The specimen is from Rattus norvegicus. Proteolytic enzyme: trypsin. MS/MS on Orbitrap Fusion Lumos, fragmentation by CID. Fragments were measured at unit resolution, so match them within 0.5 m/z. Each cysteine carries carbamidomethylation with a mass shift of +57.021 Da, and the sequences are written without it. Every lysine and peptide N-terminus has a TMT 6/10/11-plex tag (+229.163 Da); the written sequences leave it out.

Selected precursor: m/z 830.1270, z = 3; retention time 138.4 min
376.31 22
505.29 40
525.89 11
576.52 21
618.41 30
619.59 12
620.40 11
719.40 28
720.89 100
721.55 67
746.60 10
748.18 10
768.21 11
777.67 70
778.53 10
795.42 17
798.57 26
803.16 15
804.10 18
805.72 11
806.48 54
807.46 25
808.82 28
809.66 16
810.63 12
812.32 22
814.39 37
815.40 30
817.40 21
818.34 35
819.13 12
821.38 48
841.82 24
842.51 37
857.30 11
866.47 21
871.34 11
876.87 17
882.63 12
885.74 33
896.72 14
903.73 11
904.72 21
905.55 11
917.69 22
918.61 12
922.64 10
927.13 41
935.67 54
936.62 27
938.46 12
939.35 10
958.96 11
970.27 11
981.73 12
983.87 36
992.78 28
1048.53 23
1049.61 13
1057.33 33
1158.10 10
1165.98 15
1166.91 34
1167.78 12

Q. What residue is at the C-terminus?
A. K = lysine.

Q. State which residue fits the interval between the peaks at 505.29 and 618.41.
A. A difference of 113.12 is observed; it matches leucine or isoleucine (L/I), residue mass 113.08.

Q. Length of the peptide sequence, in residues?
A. Residue count: 16.

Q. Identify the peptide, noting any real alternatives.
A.
1) KTSQFTSSDLESTLEK - secure, 99%

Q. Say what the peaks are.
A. [(376.31, "y1"), (505.29, "y2"), (525.89, "b5²⁺"), (576.52, "b6²⁺"), (618.41, "y3"), (619.59, "y3 13C"), (719.40, "y4"), (720.89, "b9²⁺"), (777.67, "b10²⁺"), (806.48, "y5"), (807.46, "y5 13C"), (885.74, "b12²⁺"), (927.13, "b13-H2O²⁺"), (935.67, "y6 or b13²⁺"), (992.78, "b14²⁺"), (1048.53, "y7"), (1049.61, "y7 13C"), (1057.33, "b15²⁺")]

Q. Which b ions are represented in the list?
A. b5, b6, b9, b10, b12, b14 and b15.